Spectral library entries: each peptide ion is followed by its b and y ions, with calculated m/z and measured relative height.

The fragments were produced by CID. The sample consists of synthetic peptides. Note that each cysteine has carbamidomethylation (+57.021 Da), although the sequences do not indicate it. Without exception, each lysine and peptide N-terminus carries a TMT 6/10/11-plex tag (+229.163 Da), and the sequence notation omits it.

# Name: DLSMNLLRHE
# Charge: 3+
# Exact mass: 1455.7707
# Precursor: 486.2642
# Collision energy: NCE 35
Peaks
148.0604:5.0 (y_1)
221.1139:2.0 (y_3^2)
277.6559:8.0 (y_4^2)
285.1194:9.0 (y_2)
334.1979:14.0 (y_5^2)
345.1971:11.0 (b_1)
391.2194:22.0 (y_6^2)
441.2205:41.0 (y_3)
456.7396:13.0 (y_7^2)
458.2812:14.0 (b_2)
500.2556:3.0 (y_8^2)
545.3132:65.0 (b_3)
554.3045:100.0 (y_4)
556.7977:11.0 (y_9^2)
586.8366:67.0 (b_8^2)
655.3660:84.0 (b_9^2)
667.3886:33.0 (y_5)
676.3537:43.0 (b_4)
781.4315:27.0 (y_6)
790.3967:58.0 (b_5)
903.4807:11.0 (b_6)
912.4720:1.0 (y_7)
1016.5648:2.0 (b_7)

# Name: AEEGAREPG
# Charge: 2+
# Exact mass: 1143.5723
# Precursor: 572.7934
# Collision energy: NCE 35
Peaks
173.0921:8.0 (y_2)
301.2073:12.0 (b_1)
302.1347:3.0 (y_3)
358.1721:1.0 (y_7^2)
422.2297:98.0 (b_6^2)
430.2499:36.0 (b_2)
458.2358:6.0 (y_4)
486.7510:100.0 (b_7^2)
529.2729:12.0 (y_5)
535.2774:15.0 (b_8^2)
559.2925:37.0 (b_3)
586.2944:41.0 (y_6)
616.3140:13.0 (b_4)
687.3511:21.0 (b_5)
715.3369:28.0 (y_7)
843.4522:5.0 (b_6)
844.3795:15.0 (y_8)
972.4948:5.0 (b_7)

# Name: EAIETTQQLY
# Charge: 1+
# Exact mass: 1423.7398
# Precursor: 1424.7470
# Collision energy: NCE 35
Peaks
430.2499:5.0 (b_2)
543.3340:10.0 (b_3)
672.3766:19.0 (b_4)
773.4243:12.0 (b_5)
874.4719:12.0 (b_6)
1002.5305:26.0 (b_7)
1130.5891:74.0 (b_8)
1243.6731:100.0 (b_9)

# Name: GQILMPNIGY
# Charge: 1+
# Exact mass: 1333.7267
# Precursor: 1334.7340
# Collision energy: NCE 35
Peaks
415.2502:10.0 (b_2)
528.3343:20.0 (b_3)
563.2824:2.0 (y_5)
641.4184:52.0 (b_4)
694.3229:1.0 (y_6)
772.4589:100.0 (b_5)
807.4069:1.0 (y_7)
869.5116:1.0 (b_6)
983.5546:15.0 (b_7)
1096.6387:37.0 (b_8)
1153.6600:23.0 (b_9)

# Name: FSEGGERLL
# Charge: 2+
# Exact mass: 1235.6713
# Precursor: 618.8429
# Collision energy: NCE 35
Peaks
245.1860:2.0 (y_2)
377.2386:14.0 (b_1)
401.2871:24.0 (y_3)
464.2707:10.0 (b_2)
496.7536:100.0 (b_7^2)
530.3297:3.0 (y_4)
553.2956:12.0 (b_8^2)
587.3511:3.0 (y_5)
593.3132:45.0 (b_3)
644.3726:46.0 (y_6)
650.3347:11.0 (b_4)
707.3562:13.0 (b_5)
773.4152:6.0 (y_7)
836.3987:35.0 (b_6)
860.4472:28.0 (y_8)

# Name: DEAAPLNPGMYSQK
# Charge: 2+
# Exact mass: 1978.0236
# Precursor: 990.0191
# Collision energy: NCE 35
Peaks
345.1971:16.0 (b_1)
376.2757:6.0 (y_1)
474.2397:33.0 (b_2)
504.3343:4.0 (y_2)
545.2769:44.0 (b_3)
591.3663:13.0 (y_3)
616.3140:71.0 (b_4)
682.3657:2.0 (y_10^2)
713.3668:6.0 (b_5)
754.4297:14.0 (y_4)
826.4508:18.0 (b_6)
885.4702:7.0 (y_5)
940.4937:56.0 (b_7)
942.4916:10.0 (y_6)
1037.5465:2.0 (b_8)
1039.5444:100.0 (y_7)
1094.5680:3.0 (b_9)
1153.5873:21.0 (y_8)
1225.6084:5.0 (b_10)
1266.6714:3.0 (y_9)
1363.7241:80.0 (y_10)
1388.6718:4.0 (b_11)
1434.7612:11.0 (y_11)
1475.7039:2.0 (b_12)
1505.7983:7.0 (y_12)
1603.7623:2.0 (b_13)
1634.8409:5.0 (y_13)

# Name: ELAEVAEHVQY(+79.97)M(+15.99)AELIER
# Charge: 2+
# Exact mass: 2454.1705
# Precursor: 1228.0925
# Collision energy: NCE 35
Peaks
359.2128:8.0 (b_1)
417.2456:10.0 (y_3)
472.2969:28.0 (b_2)
530.3297:18.0 (y_4)
543.3340:39.0 (b_3)
604.3297:5.0 (b_9^2)
624.7701:1.0 (y_9^2)
659.3723:11.0 (y_5)
668.3589:3.0 (b_10^2)
672.3766:74.0 (b_4)
674.3044:2.0 (y_10^2)
730.4094:13.0 (y_6)
742.8338:4.0 (y_11^2)
771.4450:86.0 (b_5)
789.8738:3.0 (b_11^2)
807.3551:2.0 (y_12^2)
842.4821:62.0 (b_6)
863.3915:6.0 (b_12^2)
877.4448:12.0 (y_7)
892.4079:7.0 (y_14^2)
898.9100:7.0 (b_13^2)
956.9291:4.0 (y_15^2)
963.4313:12.0 (b_14^2)
971.5247:100.0 (b_7)
992.4478:10.0 (y_16^2)
1019.9733:7.0 (b_15^2)
1048.9897:13.0 (y_17^2)
1076.5154:12.0 (b_16^2)
1108.5836:66.0 (b_8)
1120.4745:26.0 (y_8)
1141.0366:10.0 (b_17^2)
1207.6520:63.0 (b_9)
1248.5330:8.0 (y_9)
1335.7106:28.0 (b_10)
1347.6014:32.0 (y_10)
1484.6604:51.0 (y_11)
1578.7402:17.0 (b_11)
1613.7029:14.0 (y_12)
1684.7400:34.0 (y_13)
1725.7756:7.0 (b_12)
1783.8085:21.0 (y_14)
1796.8127:11.0 (b_13)
1912.8511:8.0 (y_15)
1925.8553:10.0 (b_14)
1983.8882:10.0 (y_16)

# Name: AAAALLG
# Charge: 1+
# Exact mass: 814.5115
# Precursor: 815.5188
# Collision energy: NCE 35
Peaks
301.2073:4.0 (b_1)
372.2444:9.0 (b_2)
443.2816:18.0 (b_3)
514.3187:47.0 (b_4)
515.3188:2.0 (y_6)
627.4027:100.0 (b_5)
740.4868:90.0 (b_6)

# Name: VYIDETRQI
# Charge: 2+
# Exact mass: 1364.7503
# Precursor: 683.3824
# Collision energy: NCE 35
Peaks
260.1605:1.0 (y_2)
329.2386:18.0 (b_1)
416.2616:1.0 (y_3)
492.3019:14.0 (b_2)
517.3093:70.0 (y_4)
553.8058:51.0 (b_7^2)
605.3860:16.0 (b_3)
617.8351:18.0 (b_8^2)
646.3519:76.0 (y_5)
720.4130:100.0 (b_4)
761.3788:10.0 (y_6)
849.4556:67.0 (b_5)
874.4629:10.0 (y_7)
950.5032:9.0 (b_6)
1037.5262:39.0 (y_8)
1106.6044:1.0 (b_7)

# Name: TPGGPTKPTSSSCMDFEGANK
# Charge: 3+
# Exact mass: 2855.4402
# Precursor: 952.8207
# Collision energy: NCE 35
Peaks
331.2179:11.0 (b_1)
376.2757:6.0 (y_1)
485.2921:2.0 (b_3)
490.3187:5.0 (y_2)
542.3136:3.0 (b_4)
549.3396:11.0 (b_7^2)
561.3558:3.0 (y_3)
618.3773:22.0 (y_4)
639.3663:1.0 (b_5)
648.3898:4.0 (b_9^2)
691.9058:6.0 (b_10^2)
694.3128:2.0 (y_10^2)
735.4219:1.0 (b_11^2)
740.4140:3.0 (b_6)
747.4199:7.0 (y_5)
778.9379:4.0 (b_12^2)
781.3448:1.0 (y_12^2)
831.8687:2.0 (y_13^2)
858.9532:6.0 (b_13^2)
880.3951:4.0 (y_14^2)
894.4882:34.0 (y_6)
924.4734:10.0 (b_14^2)
981.9869:29.0 (b_15^2)
1009.5152:8.0 (y_7)
1059.0240:3.0 (y_15^2)
1097.6719:7.0 (b_7)
1120.0424:12.0 (b_17^2)
1140.5557:5.0 (y_8)
1148.5531:5.0 (b_18^2)
1158.0742:3.0 (y_17^2)
1184.0717:6.0 (b_19^2)
1186.5850:8.0 (y_18^2)
1215.0957:5.0 (y_19^2)
1241.0931:3.0 (b_20^2)
1263.6221:100.0 (y_20^2)
1295.7723:1.0 (b_9)
1300.5863:3.0 (y_9)
1387.6184:4.0 (y_10)
1474.6504:3.0 (y_11)
1561.6824:3.0 (y_12)
1759.7828:12.0 (y_14)

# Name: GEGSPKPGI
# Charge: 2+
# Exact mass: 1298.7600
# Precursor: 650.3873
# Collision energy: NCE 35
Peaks
286.1761:3.0 (y_3)
287.1917:4.0 (b_1)
416.2343:14.0 (b_2)
473.2557:6.0 (b_3)
507.2951:100.0 (y_8^2)
556.3292:2.0 (b_7^2)
560.2878:16.0 (b_4)
584.8400:19.0 (b_8^2)
643.4340:2.0 (y_4)
740.4868:19.0 (y_5)
827.5188:4.0 (y_6)
884.5403:16.0 (y_7)
1013.5829:5.0 (y_8)
1014.5984:6.0 (b_6)

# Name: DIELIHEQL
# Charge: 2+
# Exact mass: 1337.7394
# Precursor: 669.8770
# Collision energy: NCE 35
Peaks
260.1605:1.0 (y_2)
345.1971:3.0 (b_1)
376.7187:2.0 (y_6^2)
389.2031:2.0 (y_3)
458.2812:2.0 (b_2)
475.7791:25.0 (b_6^2)
497.7820:2.0 (y_8^2)
526.2620:23.0 (y_4)
540.3004:57.0 (b_7^2)
587.3238:9.0 (b_3)
604.3297:100.0 (b_8^2)
639.3461:6.0 (y_5)
700.4079:21.0 (b_4)
752.4301:3.0 (y_6)
813.4919:63.0 (b_5)
881.4727:1.0 (y_7)
950.5508:22.0 (b_6)
994.5568:4.0 (y_8)
1079.5934:11.0 (b_7)

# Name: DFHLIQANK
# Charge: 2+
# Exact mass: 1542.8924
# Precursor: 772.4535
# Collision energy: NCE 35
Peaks
345.1971:52.0 (b_1)
371.7079:2.0 (b_4^2)
376.2757:29.0 (y_1)
490.3187:32.0 (y_2)
492.2656:31.0 (b_2)
526.8243:4.0 (y_7^2)
527.7978:3.0 (b_7^2)
561.3558:55.0 (y_3)
584.8193:4.0 (b_8^2)
600.3585:39.0 (y_8^2)
629.3245:69.0 (b_3)
689.4144:100.0 (y_4)
742.4086:94.0 (b_4)
802.4984:90.0 (y_5)
855.4926:67.0 (b_5)
915.5825:58.0 (y_6)
983.5512:32.0 (b_6)
1052.6414:33.0 (y_7)
1054.5883:24.0 (b_7)
1168.6312:13.0 (b_8)
1199.7098:39.0 (y_8)

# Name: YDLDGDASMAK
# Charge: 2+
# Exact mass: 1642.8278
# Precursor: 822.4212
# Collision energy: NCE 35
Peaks
376.2757:18.0 (y_1)
393.2336:4.0 (b_1)
447.3128:5.0 (y_2)
508.2605:31.0 (b_2)
578.3533:6.0 (y_3)
621.3445:8.0 (b_3)
626.3080:1.0 (y_10^2)
665.3854:6.0 (y_4)
736.4225:100.0 (y_5)
793.3929:5.0 (b_5)
851.4494:2.0 (y_6)
908.4709:90.0 (y_7)
979.4570:3.0 (b_7)
1023.4978:11.0 (y_8)
1066.4890:3.0 (b_8)
1136.5819:21.0 (y_9)
1197.5295:4.0 (b_9)
1251.6089:7.0 (y_10)
1268.5667:11.0 (b_10)